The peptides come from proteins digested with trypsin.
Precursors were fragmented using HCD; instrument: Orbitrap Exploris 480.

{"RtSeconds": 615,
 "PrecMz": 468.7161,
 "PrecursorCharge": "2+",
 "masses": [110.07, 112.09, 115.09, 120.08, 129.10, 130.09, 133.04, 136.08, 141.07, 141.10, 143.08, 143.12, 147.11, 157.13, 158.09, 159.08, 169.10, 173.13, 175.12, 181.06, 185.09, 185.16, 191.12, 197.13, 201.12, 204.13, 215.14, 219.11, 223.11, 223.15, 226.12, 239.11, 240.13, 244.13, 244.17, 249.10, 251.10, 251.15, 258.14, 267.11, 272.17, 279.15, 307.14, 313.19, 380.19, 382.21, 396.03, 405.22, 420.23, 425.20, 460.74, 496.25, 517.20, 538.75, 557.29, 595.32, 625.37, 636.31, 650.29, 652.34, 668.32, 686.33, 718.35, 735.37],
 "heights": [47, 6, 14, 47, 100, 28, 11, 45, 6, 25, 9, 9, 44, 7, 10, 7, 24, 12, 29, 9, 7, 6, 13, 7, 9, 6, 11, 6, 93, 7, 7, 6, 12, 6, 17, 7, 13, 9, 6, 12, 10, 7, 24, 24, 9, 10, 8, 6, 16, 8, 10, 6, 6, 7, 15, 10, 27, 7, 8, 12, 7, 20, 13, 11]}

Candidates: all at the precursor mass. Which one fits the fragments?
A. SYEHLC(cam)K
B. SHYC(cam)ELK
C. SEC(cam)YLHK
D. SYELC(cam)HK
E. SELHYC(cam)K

A = SYEHLC(cam)K.

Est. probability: 0.99
Annotation:
y1-H2O: 129.10
a2: 223.11
Imm-H: 110.07
Imm-Y: 136.08
y1: 147.11
y1-NH3: 130.09
y2: 307.14
y5: 686.33
y3: 420.23
y4: 557.29
b2: 251.10
Imm-C(cam): 133.04
int EHL: 380.19
y6(2+): 425.20
y5-H2O: 668.32
y4(2+): 279.15
b4: 517.20